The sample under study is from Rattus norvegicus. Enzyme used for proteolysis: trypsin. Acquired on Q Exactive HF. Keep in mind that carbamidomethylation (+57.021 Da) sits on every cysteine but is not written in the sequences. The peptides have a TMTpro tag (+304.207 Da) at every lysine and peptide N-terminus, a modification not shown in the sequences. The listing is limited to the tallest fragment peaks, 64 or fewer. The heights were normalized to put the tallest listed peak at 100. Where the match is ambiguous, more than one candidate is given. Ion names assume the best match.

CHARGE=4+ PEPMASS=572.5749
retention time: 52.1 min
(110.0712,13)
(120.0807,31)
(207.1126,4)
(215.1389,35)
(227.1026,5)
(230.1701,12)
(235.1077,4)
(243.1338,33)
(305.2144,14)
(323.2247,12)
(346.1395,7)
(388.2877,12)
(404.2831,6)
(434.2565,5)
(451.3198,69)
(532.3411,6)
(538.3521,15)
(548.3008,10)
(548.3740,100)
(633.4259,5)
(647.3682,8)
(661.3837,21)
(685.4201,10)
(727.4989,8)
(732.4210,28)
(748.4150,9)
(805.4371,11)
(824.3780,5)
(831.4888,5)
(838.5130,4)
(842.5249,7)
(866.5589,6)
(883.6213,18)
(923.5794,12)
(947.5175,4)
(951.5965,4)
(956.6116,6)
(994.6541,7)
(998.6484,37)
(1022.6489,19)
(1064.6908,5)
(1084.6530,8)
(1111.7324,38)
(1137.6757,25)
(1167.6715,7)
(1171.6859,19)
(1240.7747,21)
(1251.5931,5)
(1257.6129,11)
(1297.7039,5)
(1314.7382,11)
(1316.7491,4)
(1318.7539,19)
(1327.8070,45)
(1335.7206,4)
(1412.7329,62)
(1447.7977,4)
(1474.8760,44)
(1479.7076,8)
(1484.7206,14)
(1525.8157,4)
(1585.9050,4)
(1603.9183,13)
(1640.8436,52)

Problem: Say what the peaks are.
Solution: 305.2144 [whole tag], 434.2565 [b(1)], 451.3198 [y(1)], 548.3740 [y(2)], 866.5589 [b(2)], 923.5794 [b(3)], 994.6541 [a(4)], 1022.6489 [b(4)], 1137.6757 [b(5)], 1297.7039 [b(6)], 1412.7329 [b(7)], 1525.8157 [b(8)], 1640.8436 [b(9)]

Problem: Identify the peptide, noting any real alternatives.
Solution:
  EKGVDCDIDVPK (confidence 99%)

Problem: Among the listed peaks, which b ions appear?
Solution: b1, b2, b3, b4, b5, b6, b7, b8 and b9.